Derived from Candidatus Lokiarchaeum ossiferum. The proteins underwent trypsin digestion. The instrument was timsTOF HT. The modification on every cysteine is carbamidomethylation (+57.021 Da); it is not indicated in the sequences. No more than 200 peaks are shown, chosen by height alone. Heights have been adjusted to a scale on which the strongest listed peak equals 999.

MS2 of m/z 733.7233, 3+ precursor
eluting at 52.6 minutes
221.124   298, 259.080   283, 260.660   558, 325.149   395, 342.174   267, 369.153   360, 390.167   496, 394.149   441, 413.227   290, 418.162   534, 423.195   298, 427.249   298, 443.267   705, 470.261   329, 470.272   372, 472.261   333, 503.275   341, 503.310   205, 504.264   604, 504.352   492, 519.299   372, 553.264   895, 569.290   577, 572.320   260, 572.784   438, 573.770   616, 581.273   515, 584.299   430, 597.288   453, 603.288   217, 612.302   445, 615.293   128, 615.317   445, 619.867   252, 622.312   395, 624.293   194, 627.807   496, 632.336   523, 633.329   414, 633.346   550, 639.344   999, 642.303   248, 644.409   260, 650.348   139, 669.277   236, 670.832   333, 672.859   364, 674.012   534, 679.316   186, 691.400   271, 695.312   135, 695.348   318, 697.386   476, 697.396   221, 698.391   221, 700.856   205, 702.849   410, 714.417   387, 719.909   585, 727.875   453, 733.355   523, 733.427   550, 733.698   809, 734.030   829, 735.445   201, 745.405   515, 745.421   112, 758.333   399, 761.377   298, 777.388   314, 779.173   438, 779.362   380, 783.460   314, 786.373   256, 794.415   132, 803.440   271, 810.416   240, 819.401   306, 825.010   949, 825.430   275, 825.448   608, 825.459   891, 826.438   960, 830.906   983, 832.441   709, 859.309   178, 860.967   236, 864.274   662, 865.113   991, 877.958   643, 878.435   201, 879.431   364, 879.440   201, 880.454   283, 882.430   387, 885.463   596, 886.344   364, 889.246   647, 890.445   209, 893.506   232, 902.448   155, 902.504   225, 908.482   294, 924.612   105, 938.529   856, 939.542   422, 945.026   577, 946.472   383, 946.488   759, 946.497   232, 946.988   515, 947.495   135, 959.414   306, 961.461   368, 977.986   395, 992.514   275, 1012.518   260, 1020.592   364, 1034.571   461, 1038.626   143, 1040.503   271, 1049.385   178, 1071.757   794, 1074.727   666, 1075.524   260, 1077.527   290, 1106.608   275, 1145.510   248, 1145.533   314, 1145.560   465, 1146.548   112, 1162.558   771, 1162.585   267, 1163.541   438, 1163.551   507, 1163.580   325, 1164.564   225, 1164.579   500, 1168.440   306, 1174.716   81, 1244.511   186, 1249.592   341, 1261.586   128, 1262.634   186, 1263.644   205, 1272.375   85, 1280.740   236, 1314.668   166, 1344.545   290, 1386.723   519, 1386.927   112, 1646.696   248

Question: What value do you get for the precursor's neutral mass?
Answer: With 1.00728 as the proton mass, (m/z − 1.00728) × 3 = 2198.148 Da.

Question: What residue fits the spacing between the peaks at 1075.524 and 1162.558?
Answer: The difference is 87.034, which corresponds to serine (S), residue mass 87.032.

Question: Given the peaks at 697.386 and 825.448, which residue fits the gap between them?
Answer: The gap amounts to 128.062; the matching residue is glutamine (Q) at residue mass 128.059.

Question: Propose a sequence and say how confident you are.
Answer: IIENINQIVSENSLEENIK
Probability correct: 99%

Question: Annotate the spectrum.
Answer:
mz,ion
938.529,b8
1162.558,y10
946.488,y8
832.441,y7
825.448,b7
745.405,y6
697.386,b6
615.317,y16+++
572.784,y10-H2O++
622.312,y11-H2O++
977.986,y17-H2O++
503.275,y4
470.261,b4
1145.533,y10-NH3
1106.608,b10-H2O
1075.524,y9
698.391,b6 iso1
947.495,y8 iso1
615.293,y5-NH3